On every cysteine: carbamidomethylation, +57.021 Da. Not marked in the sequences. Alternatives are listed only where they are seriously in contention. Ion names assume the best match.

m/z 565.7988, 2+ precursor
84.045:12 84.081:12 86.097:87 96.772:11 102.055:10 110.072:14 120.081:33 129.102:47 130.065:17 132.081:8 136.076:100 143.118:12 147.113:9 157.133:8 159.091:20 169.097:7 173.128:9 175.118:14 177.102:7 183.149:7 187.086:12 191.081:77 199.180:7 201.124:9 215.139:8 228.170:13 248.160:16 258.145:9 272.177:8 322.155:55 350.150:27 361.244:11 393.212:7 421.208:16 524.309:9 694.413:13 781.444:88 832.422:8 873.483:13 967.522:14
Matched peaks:
* 147.113 = y1 +K
* 248.160 = y2 +T
* 361.244 = y3 +I
* 524.309 = y4 +Y
* 694.413 = y6 +GL
* 781.444 = y7 +S
* 967.522 = y8 +W
* 350.150 = b2 +YW
* 129.102 = y1-18
* 322.155 = a2
* 215.139 = internal-IT
* 258.145 = internal-SGL
* 421.208 = internal-SGLY
* 84.081 = Imm-K-17
* 86.097 = Imm-L/I
* 136.076 = Imm-Y
* 159.091 = Imm-W
Interpretation: YWSGLYITK
Assignment confidence: 99%
Competing matches: nothing close
Modifications: none
Theoretical neutral mass: 1129.5808 Da
Precursor error: +2.0 ppm
Bond coverage: 7 of 8
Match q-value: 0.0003
Residues the ladder does not order: G4-L5

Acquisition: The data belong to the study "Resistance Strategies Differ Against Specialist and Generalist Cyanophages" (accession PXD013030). Recorded for this sample: organism: Synechococcus; treatment: cyanophage infection. Cleaved with trypsin. Acquisition details: instrument Q Exactive, fragmentation HCD.